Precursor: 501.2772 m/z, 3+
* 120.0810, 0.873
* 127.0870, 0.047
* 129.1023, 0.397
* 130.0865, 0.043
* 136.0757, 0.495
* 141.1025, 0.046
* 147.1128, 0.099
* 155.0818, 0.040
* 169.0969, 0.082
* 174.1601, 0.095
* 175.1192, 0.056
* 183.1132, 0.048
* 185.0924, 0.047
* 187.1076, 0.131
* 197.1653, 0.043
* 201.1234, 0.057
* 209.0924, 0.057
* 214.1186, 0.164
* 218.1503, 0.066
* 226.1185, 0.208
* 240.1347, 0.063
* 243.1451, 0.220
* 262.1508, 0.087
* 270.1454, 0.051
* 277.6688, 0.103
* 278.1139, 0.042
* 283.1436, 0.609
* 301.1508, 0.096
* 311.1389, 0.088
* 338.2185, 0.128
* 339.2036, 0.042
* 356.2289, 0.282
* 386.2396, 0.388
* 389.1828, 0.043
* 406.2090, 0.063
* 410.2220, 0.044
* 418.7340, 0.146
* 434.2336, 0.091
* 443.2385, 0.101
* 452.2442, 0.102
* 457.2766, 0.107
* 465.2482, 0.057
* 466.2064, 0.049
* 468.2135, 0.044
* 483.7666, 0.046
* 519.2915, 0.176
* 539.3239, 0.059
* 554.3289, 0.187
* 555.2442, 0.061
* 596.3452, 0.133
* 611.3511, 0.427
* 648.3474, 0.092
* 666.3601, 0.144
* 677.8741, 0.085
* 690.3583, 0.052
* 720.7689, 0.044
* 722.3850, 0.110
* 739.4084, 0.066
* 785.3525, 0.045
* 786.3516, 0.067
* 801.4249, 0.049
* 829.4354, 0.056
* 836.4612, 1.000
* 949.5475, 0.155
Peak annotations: y1 (147.1128), y2 (218.1503), y4 (386.2396), y5 (457.2766), y6 (554.3289), y6++ (277.6688), y7 (611.3511), y8 (739.4084), y9 (836.4612), y9++ (418.7340), y10 (949.5475), y11++ (539.3239), y12++ (596.3452), y13++ (677.8741), b2 (311.1389), b5 (666.3601), y1-H2O (129.1023), y1-NH3 (130.0865), y2-NH3 (201.1234), y8-NH3 (722.3850), y9-NH3++ (410.2220), b5-H2O (648.3474), a2 (283.1436), internal GP-CO (127.0870), internal PA-CO (141.1025), internal GP (155.0818), internal PA (169.0969), internal PQ (226.1185), internal APA (240.1347), internal NK (243.1451), internal YN (278.1139), internal LPQ (339.2036), internal NKL (356.2289), internal YNK (406.2090), internal YNKL (519.2915), imm F (120.0810), imm Y (136.0757)
Ranked matches:
  FYNKLPQGPAPAAK 99%
Mods: none
Calculated mass: 1500.8089 Da
Share of listed intensity explained: 79%
Backbone bonds with an ion: 12 of 13
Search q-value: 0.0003
Taxon: Candida albicans
Neutral mass: 1500.810 Da

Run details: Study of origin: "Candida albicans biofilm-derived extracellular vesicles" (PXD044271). The sample was sourced from Candida albicans. Protease for the digest: trypsin. Spectra were acquired on Q Exactive HF.